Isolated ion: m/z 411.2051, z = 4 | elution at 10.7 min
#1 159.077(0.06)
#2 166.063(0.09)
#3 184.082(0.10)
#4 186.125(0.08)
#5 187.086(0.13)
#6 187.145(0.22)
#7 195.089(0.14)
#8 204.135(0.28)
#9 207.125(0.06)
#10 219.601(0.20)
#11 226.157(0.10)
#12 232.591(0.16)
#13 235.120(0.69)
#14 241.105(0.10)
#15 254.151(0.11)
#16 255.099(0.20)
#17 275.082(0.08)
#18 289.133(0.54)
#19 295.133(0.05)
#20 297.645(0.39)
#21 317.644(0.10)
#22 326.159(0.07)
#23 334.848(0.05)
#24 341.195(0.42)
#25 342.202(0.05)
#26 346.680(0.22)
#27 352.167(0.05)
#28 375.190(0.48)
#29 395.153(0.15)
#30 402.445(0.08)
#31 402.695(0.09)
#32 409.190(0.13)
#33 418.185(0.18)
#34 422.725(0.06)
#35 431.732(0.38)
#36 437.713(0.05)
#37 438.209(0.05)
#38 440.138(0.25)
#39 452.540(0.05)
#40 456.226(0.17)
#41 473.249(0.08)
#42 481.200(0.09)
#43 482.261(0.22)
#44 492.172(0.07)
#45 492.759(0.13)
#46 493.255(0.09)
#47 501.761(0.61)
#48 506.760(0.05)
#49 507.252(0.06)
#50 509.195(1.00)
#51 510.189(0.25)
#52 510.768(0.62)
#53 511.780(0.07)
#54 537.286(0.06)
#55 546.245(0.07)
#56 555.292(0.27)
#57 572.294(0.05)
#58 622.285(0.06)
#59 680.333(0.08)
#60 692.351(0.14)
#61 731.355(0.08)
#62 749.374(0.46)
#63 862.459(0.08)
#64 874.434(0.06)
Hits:
1) PHC(cam)NIGTIGHVDHGK (99%)
Calculated monoisotopic mass: 1640.7842 Da
Precursor mass error: +4.3 ppm
Share of listed intensity explained: 64%
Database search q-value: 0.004
Precursor neutral mass: 1640.791 Da
Fragment matches: 159.077 -> int(GT), 186.125 -> y2-H2O, 195.089 -> int(GH), 204.135 -> y2, 207.125 -> a2, 235.120 -> b2, 255.099 -> b4++, 275.082 -> int(C(cam)N), 341.195 -> y3, 346.680 -> y6++, 352.167 -> int(HVD), 375.190 -> y7++, 395.153 -> b3, 422.725 -> y8-H2O++, 431.732 -> y8++, 438.209 -> y4-H2O, 456.226 -> y4, 473.249 -> y9-H2O++, 481.200 -> a4, 482.261 -> y9++, 492.172 -> b4-NH3, 501.761 -> y10-H2O++, 509.195 -> b4, 510.768 -> y10++, 537.286 -> y5-H2O, 555.292 -> y5, 622.285 -> b5, 692.351 -> y6, 731.355 -> y7-H2O, 749.374 -> y7, 862.459 -> y8

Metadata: Species in the dataset: Methylocystis rosea SV97 and Methylocapsa palsarum. Conditions of this sample: strain: MG08; material: cells from filter culture. Digestion of the proteins employed trypsin. Instrument: Orbitrap Exploris 480 (fragmentation by HCD).